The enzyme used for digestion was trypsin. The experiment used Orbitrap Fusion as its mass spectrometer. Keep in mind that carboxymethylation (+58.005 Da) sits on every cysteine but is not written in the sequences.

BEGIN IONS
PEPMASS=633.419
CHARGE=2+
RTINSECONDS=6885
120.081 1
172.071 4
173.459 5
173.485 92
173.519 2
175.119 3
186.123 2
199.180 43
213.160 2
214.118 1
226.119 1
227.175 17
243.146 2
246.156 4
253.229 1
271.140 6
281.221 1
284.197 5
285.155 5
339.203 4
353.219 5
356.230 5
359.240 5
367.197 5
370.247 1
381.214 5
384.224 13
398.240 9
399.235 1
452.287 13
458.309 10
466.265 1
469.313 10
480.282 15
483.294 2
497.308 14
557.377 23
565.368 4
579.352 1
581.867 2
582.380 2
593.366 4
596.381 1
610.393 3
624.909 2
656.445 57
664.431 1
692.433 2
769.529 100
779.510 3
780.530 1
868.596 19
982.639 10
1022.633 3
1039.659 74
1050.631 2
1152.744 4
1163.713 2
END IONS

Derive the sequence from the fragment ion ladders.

The neutral mass calculated from the precursor m/z 633.419 and charge 2+ is 1264.823 Da.

y ladder as read from the C-terminus, with water plus a proton (19.018) as the base:
y1 175.119: +156.101 = R
y2 246.156: +71.037 = A
y3 359.240: +113.084 = L/I
y4 458.309: +99.069 = V
y5 557.377: +99.068 = V
y6 656.445: +99.068 = V
y7 769.529: +113.084 = L/I
y8 868.596: +99.067 = V
y9 982.639: +114.043 = N
y10 1039.659: +57.020 = G
y11 1152.744: +113.085 = L/I
Between the last y ion and the whole peptide (MH+): 113.09 = L/I

From a start of one proton (1.007), the b ions read from the N-terminal end:
b2 227.175: +226.168 = maybe L/I + L/I
b3 284.197: +57.022 = G
b4 398.240: +114.043 = N
b5 497.308: +99.068 = V
b6 610.393: +113.085 = L/I

Matched peptide: LLGNVIVVVLAR. Calculated mass: 1264.823 Da. The mass differences alone cannot distinguish L from I.

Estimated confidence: high, 90%
Other candidates: LLGNVLVVVLAR, very low, 5%
Peak labels (top candidate): 769.529 y7; 1039.659 y10; 656.445 y6; 199.180 a2; 557.377 y5; 868.596 y8; 227.175 b2; 480.282 b5-NH3; 497.308 b5; 384.224 int LGNV; 982.639 y9; 458.309 y4; 469.313 a5; 398.240 b4; 271.140 int GNV; 381.214 b4-NH3; 285.155 int LGN; 359.240 y3; 284.197 b3; 593.366 b6-NH3; 246.156 y2; 1152.744 y11; 172.071 int GN; 1022.633 y10-NH3; 175.119 y1; 610.393 b6; 692.433 b7-NH3; 213.160 int VI; 186.123 int NV-CO; 624.909 precursor-NH3^2; 370.247 a4; 214.118 int NV